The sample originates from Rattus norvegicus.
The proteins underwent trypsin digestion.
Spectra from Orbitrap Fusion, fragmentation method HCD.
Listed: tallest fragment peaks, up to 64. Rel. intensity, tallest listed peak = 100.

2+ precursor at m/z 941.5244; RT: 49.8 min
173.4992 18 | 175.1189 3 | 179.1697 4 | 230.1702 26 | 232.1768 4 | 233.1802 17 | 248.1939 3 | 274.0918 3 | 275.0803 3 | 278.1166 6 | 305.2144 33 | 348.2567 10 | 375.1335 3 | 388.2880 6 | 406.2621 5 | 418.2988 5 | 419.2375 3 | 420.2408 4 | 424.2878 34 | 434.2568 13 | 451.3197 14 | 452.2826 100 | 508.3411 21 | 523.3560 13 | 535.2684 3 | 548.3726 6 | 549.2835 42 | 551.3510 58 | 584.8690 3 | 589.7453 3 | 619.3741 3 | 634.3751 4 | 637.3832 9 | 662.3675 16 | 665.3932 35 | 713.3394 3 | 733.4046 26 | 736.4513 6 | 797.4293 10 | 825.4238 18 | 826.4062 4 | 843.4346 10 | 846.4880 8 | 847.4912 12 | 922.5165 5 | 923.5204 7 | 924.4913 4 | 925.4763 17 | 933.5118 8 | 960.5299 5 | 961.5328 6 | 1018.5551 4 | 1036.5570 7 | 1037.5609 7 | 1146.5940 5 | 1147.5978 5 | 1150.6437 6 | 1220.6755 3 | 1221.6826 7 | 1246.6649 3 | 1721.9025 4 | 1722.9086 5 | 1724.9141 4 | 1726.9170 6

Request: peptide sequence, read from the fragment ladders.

The precursor is at m/z 941.5244, its charge is 2+, and its neutral mass is 1881.034 Da.

The y ladder begins at 19.018 (water plus a proton) and is read from the C-terminus:
y1 451.3197: +432.3019 = K(+304.21)
y2 508.3411: +57.0214 = G
y3 637.3832: +129.0421 = E
y4 736.4513: +99.0681 = V
y? 922.5165: +186.0652 = a gap consistent with W, or A + D, or E + G
y? 1036.5570: +114.0405 = N
y? 1220.6755: +184.1185 = a gap consistent with A + L/I
Mass difference, last y ion to MH+: 661.37 = an unresolved gap

b series from the N-terminal end, starting value H+ (1.007):
b1 434.2568: +433.2495 = E with the terminal +304.21
b2 549.2835: +115.0267 = D
b3 662.3675: +113.0840 = L/I
b4 733.4046: +71.0371 = A
b5 846.4880: +113.0834 = L/I
b6 960.5299: +114.0419 = N
b? 1146.5940: +186.0641 = a gap consistent with W, or A + D, or E + G

These steps get as far as [+304.2071]-EDLALN<186.0641>VEGK[+304.2071], leaving the gaps open. Leu and Ile weigh the same, so both are written L.

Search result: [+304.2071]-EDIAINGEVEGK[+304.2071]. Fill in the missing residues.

GE accounts for the 186.0641 gap (calc. 186.064).
The whole peptide comes to 1881.034 Da, against 1881.034 measured.

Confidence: very strong
Interpreted peaks:
cleaved tag: 305.21
a1: 406.26
b1: 434.26
y1: 451.32
y2: 508.34
b2: 549.28
y3-H2O: 619.37
a3: 634.38
y3: 637.38
b3: 662.37
b4: 733.40
y4: 736.45
b5: 846.49
y5-H2O: 847.49
y6: 922.52
b6: 960.53
b6+i: 961.53
y7-H2O: 1018.56
y7: 1036.56
y7+i: 1037.56
b8: 1146.59
b8+i: 1147.60
y9: 1220.68